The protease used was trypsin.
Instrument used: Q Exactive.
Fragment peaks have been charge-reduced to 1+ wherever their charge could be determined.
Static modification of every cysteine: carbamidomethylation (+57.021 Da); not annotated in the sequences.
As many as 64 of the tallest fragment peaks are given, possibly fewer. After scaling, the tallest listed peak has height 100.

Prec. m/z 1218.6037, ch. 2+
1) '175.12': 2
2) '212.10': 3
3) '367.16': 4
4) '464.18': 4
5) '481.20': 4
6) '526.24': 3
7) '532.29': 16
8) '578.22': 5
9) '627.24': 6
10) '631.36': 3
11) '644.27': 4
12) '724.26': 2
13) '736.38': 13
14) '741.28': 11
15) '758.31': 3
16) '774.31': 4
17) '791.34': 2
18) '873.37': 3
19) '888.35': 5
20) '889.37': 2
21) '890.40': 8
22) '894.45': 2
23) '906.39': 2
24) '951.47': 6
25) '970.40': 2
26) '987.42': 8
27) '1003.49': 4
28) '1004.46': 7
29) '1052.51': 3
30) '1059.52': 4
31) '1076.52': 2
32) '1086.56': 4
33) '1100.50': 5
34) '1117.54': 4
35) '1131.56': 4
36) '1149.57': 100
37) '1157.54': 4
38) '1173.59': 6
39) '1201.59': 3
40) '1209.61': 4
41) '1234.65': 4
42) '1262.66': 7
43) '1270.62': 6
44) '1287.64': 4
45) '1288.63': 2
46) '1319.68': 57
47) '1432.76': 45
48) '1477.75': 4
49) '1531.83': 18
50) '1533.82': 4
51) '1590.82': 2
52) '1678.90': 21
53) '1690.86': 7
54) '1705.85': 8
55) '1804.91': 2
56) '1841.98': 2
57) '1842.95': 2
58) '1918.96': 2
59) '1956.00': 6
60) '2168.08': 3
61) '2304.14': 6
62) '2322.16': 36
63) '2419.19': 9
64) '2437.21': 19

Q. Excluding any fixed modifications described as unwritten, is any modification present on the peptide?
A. No, none.

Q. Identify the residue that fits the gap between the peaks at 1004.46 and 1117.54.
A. With a residue mass of 113.08, leucine or isoleucine (L/I) matches the gap of 113.08.

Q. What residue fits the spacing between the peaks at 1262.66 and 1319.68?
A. The distance between the peaks is 57.02, which fits the residue mass of glycine (G), 57.02.

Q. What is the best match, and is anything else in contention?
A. NPGPDNYFVLGLPTGGTPLGMYR (secure, 99%)

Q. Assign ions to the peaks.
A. 175.12 (y1); 212.10 (b2); 367.16 (internal PGPD); 464.18 (b5-NH3); 481.20 (b5); 526.24 (y4); 578.22 (b6-NH3); 644.27 (internal PGPDNY); 736.38 (y6); 741.28 (b7-NH3); 758.31 (b7); 888.35 (b8-NH3); 894.45 (y8); 951.47 (y9); 987.42 (b9-NH3); 1004.46 (b9); 1052.51 (y10); 1100.50 (b10-NH3); 1117.54 (b10); 1131.56 (y11-H2O); 1149.57 (y11); 1209.61 (parent-H2O^2); 1262.66 (y12); 1270.62 (b12-NH3); 1287.64 (b12); 1319.68 (y13); 1432.76 (y14); 1531.83 (y15); 1678.90 (y16); 1841.98 (y17); 1956.00 (y18); 2168.08 (y20); 2304.14 (y22-H2O); 2322.16 (y22)

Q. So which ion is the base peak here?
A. The m/z 1149.57 peak is y11, meaning the last 11 residues (PTGGTPLGMYR), charge 1+.

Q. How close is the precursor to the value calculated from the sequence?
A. By calculation the m/z is 1218.6045, which means an error of -0.6 ppm.

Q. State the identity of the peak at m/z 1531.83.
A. mz=1531.83; ion=y15; description=the last 15 residues (VLGLPTGGTPLGMYR), charge 1+